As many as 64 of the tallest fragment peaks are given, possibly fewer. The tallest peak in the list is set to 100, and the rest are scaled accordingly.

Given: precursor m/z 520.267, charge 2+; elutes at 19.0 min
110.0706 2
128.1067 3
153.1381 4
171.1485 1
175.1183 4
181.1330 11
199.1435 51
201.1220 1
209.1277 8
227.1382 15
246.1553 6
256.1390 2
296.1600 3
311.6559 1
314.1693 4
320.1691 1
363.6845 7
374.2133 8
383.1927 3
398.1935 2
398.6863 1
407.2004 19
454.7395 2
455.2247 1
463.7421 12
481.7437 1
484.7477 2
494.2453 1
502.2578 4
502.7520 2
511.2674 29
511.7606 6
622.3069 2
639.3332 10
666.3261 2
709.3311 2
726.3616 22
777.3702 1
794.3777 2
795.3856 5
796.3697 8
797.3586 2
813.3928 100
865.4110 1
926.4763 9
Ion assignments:
m/z 175.1183: y1 +R
m/z 246.1553: y2 +A
m/z 374.2133: y3 +Q
m/z 511.2674: y4 +H
m/z 256.1390: y4(2+)
m/z 639.3332: y5 +Q
m/z 320.1691: y5(2+)
m/z 726.3616: y6 +S
m/z 363.6845: y6(2+)
m/z 813.3928: y7 +S
m/z 407.2004: y7(2+)
m/z 926.4763: y8 +L
m/z 463.7421: y8(2+)
m/z 227.1382: b2 +[Acetyl]-AL
m/z 314.1693: b3 +S
m/z 794.3777: b7
m/z 865.4110: b8 +A
m/z 494.2453: y4-17
m/z 622.3069: y5-17
m/z 311.6559: y5-17(2+)
m/z 709.3311: y6-17
m/z 795.3856: y7-18
m/z 796.3697: y7-17
m/z 398.1935: y7-18(2+)
m/z 398.6863: y7-17(2+)
m/z 454.7395: y8-18(2+)
m/z 455.2247: y8-17(2+)
m/z 209.1277: b2-18
m/z 296.1600: b3-18
m/z 383.1927: b4-18
m/z 199.1435: a2
m/z 201.1220: internal LS
m/z 110.0706: Imm-H
Candidates, best first:
1. [Acetyl]-ALSSQHQAR (prob. 99%)
Modified residues: acetylation on the N-terminus; Formula: C42H70N16O15; Monoisotopic mass: 1038.5207 Da; Explained intensity: 89%; Taxon: Homo sapiens; Precursor neutral mass: 1038.519 Da

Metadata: The sample originates from Homo sapiens. Cleavage enzyme: trypsin. Fragmentation | HCD.